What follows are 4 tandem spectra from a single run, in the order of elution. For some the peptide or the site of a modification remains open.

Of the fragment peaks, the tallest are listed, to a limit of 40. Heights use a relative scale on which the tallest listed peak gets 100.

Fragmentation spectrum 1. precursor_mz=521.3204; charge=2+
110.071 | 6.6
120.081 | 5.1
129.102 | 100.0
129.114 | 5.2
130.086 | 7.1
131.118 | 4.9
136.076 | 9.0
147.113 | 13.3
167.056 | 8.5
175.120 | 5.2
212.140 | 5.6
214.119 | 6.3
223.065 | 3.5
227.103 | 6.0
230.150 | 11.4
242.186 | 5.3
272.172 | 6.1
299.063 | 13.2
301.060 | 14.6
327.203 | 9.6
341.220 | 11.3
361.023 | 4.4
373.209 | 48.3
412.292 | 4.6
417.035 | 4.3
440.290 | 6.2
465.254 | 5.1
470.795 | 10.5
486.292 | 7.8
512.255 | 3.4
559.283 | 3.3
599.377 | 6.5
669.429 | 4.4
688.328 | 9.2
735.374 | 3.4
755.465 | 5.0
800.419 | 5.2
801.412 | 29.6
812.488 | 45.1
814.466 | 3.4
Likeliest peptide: TKGGVLLPEK
Estimated confidence: very strong
Chemical formula: C47H84N12O14; Calculated monoisotopic mass: 1040.6230 Da
What each peak is: [(129.102, "y1-18"), (130.086, "y1-17"), (147.113, "y1"), (212.140, "b2-18"), (214.119, "internal-GGV"), (230.150, "b2"), (327.203, "internal-GGVL"), (373.209, "y3"), (470.795, "y9^2"), (486.292, "y4"), (599.377, "y5"), (669.429, "b7"), (755.465, "y7"), (812.488, "y8")]

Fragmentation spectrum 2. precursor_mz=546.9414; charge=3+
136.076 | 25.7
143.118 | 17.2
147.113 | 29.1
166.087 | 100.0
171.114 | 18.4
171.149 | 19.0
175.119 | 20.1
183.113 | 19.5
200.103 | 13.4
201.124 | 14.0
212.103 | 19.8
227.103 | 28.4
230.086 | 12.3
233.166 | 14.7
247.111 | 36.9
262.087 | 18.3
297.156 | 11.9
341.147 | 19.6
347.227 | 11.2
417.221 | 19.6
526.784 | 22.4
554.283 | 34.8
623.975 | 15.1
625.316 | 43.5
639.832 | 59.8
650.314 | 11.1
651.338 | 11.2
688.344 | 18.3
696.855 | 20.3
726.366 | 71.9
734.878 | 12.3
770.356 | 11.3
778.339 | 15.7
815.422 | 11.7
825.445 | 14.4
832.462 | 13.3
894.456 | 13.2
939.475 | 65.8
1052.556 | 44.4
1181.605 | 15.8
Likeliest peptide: VM(ox)NPDLNITAHQNR
Estimated confidence: very strong
Chemical formula: C67H111N23O23S; Calculated monoisotopic mass: 1637.7944 Da
What each peak is: [(175.119, "y1"), (183.113, "b2-64"), (247.111, "b2"), (297.156, "b3-64"), (417.221, "y3"), (554.283, "y4"), (625.316, "y5"), (639.832, "y11^2"), (688.344, "y12-17^2"), (696.855, "y12^2"), (726.366, "y6"), (1181.605, "y10")]

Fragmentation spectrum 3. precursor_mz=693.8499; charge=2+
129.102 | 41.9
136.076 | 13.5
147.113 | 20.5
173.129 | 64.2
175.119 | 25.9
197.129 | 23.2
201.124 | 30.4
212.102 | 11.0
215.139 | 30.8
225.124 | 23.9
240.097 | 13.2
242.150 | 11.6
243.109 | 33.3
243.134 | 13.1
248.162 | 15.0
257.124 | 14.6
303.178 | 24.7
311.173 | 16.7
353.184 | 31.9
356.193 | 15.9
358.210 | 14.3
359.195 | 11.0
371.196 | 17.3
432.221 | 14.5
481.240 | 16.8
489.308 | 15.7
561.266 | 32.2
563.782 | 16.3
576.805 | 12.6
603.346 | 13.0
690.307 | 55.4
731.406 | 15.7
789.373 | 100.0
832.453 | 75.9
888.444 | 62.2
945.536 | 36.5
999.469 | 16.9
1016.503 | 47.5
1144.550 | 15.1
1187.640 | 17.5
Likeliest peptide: ELQARVEEEQR
Estimated confidence: strong
Chemical formula: C56H95N19O22; Calculated monoisotopic mass: 1385.6899 Da
What each peak is: [(175.119, "y1"), (215.139, "a2"), (225.124, "b2-18"), (242.150, "internal-LQ"), (243.134, "b2"), (303.178, "y2"), (353.184, "b3-18"), (371.196, "b3"), (432.221, "y3"), (561.266, "y4"), (563.782, "y9-18^2"), (690.307, "y5"), (789.373, "y6"), (1016.503, "y8")]

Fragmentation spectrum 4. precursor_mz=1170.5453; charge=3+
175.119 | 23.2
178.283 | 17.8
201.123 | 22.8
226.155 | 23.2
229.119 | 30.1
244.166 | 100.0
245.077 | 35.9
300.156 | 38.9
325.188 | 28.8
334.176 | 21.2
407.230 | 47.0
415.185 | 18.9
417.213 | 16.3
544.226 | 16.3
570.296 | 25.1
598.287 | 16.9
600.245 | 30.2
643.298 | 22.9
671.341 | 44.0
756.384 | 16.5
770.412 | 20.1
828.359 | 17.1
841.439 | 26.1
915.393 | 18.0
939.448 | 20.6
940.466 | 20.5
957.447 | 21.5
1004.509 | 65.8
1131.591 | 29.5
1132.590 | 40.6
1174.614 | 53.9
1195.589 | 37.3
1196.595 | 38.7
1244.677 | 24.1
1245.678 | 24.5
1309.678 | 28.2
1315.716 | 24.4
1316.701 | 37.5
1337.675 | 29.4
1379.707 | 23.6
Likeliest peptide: no peptide assigned

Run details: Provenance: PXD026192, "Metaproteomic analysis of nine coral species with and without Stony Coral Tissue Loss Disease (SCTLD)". The sample: organism: Pseudodiploria strigosa; material: coral nubbin (tissue with skeleton). Proteolysis was carried out with trypsin. Mass spectrometer: Orbitrap Fusion Lumos.